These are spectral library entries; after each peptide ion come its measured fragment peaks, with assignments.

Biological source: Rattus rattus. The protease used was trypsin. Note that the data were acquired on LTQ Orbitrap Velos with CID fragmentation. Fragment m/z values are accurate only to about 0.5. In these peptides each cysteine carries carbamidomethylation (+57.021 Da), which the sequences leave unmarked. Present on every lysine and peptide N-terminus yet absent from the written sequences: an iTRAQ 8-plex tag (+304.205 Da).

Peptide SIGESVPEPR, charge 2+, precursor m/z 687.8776
201.2 11
203.2 7
219.3 7
255.2 11 y2-NH3
272.2 83 y2
273.2 8
305.3 8
374.3 19
376.3 10
392.3 16 b1
433.4 9
451.4 13
452.4 9
477.4 8 a2
481.3 7 y4-NH3
487.3 12 b2-H2O
498.3 28 y4
505.4 11 b2
556.3 8
562.4 8 b3
597.3 10
631.4 7
633.6 7
634.8 11
643.5 9
654.8 16
655.6 14
657.6 7
659.4 20
691.4 11 b4
692.5 8
760.5 11 b5-H2O
777.8 7
778.5 15 b5
813.6 12 y7
828.5 6
849.5 7 a6
859.6 25 b6-H2O
860.6 8 b6-H2O M+1
870.5 60 y8
871.5 17 y8 M+1
877.6 43 b6
878.6 14 b6 M+1
941.7 11
983.6 27 y9
984.6 11 y9 M+1
1052.6 14
1068.7 13
1069.6 29
1070.6 100
1071.6 44
1075.6 6 a8
1085.6 7 b8-H2O
1102.7 7
1103.6 82 b8
1104.6 42 b8 M+1
1154.6 9
1155.6 12
1156.6 12
1228.7 8
1229.7 8
1230.7 11
1231.7 6
1232.6 9
Match confidence: secure